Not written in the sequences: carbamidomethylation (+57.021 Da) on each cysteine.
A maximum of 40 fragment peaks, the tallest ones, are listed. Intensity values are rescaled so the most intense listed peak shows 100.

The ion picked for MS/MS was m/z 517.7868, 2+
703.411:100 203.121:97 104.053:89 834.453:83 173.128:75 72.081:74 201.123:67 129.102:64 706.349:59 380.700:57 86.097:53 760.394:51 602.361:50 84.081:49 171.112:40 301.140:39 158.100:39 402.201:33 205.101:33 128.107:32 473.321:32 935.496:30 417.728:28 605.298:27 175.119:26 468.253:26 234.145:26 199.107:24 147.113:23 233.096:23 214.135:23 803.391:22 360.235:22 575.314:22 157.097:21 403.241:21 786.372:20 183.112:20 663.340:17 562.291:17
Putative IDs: {"VTMTEVARK": "very high"}
Chemical formula: C43H79N13O14S | Share of listed intensity explained: 55% | Source protein: Actin-modulator (DPMN_004108, A0A9D4RVD9) | Location: 229-237
Assigned peaks: 72.081 Imm-V | 84.081 Imm-K-NH3 | 104.053 Imm-M | 129.102 y(1)-H2O | 147.113 y(1) | 171.112 int VA | 173.128 a(2) | 183.112 b(2)-H2O | 201.123 b(2) | 205.101 int TM-CO | 233.096 int TM | 417.728 y(7)^2+ | 468.253 y(8)^2+ | 473.321 y(4) | 602.361 y(5) | 703.411 y(6) | 834.453 y(7) | 935.496 y(8)

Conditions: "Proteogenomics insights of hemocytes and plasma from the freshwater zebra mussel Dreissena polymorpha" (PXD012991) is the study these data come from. The analysed material came from Dreissena polymorpha. Proteins were proteolysed with trypsin. Note that the instrument was Q Exactive.